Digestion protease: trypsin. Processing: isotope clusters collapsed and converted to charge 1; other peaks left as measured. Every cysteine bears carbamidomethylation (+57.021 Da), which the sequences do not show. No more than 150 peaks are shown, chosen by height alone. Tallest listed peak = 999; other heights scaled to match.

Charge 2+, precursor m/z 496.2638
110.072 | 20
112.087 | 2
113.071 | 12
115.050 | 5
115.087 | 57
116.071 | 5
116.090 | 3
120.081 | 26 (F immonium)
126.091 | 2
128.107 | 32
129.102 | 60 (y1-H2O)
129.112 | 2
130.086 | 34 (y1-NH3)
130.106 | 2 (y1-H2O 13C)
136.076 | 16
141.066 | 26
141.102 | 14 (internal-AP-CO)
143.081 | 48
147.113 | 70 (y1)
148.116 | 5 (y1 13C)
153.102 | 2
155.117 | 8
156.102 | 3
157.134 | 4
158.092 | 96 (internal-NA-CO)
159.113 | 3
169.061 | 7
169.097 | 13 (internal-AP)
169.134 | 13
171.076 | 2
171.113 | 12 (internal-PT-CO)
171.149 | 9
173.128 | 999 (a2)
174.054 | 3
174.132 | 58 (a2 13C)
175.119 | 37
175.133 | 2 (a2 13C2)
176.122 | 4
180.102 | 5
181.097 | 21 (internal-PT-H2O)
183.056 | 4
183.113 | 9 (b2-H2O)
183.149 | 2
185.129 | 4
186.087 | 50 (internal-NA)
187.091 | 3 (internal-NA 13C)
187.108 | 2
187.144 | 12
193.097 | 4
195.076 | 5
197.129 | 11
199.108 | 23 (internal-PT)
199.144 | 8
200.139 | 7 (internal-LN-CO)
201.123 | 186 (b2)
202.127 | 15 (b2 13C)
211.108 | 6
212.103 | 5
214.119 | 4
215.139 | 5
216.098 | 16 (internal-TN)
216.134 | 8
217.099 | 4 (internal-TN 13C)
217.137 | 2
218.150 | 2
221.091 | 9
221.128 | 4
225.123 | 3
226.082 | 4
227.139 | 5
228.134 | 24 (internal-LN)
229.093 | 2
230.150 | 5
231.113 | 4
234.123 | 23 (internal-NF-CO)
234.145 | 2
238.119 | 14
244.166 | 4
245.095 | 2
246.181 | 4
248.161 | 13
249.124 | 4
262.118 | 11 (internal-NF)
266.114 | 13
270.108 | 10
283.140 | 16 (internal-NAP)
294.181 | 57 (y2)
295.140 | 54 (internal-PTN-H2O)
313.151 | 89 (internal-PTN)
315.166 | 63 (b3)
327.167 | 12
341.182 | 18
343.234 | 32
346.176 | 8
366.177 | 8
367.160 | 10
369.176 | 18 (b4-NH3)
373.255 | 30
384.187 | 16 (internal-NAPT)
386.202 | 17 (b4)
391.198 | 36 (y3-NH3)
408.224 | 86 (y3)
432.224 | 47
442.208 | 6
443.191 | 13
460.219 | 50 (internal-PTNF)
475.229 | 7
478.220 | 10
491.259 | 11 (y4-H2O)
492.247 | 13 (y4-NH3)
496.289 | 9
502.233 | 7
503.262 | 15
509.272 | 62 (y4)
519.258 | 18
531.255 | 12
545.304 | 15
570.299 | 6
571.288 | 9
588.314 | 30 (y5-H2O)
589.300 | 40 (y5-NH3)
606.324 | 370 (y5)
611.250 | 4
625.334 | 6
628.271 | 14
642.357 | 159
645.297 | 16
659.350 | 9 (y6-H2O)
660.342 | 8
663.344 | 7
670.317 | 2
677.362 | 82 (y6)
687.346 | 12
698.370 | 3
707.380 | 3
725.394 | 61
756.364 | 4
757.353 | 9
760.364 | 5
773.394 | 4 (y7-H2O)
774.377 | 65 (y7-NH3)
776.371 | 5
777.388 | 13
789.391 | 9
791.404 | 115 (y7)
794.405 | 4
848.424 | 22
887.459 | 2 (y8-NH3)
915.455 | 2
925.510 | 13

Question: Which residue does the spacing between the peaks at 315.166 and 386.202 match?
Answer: Observed 71.036, residue mass 71.037, matched to alanine (A).

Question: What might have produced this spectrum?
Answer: SLNAPTNFK
Estimated confidence: near certain, 99%

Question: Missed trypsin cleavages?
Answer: None were missed.

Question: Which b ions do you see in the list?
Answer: b2, b3 and b4.

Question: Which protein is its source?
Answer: ATP-dependent RNA helicase (LOC118269708, A0A9R0EBU7, Spodoptera frugiperda), residues 588 to 596 (other genes whose proteins hold it: 1).

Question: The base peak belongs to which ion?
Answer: Peak m/z 173.128 -> a2: the first 2 residues (SL), charge 1+, minus CO.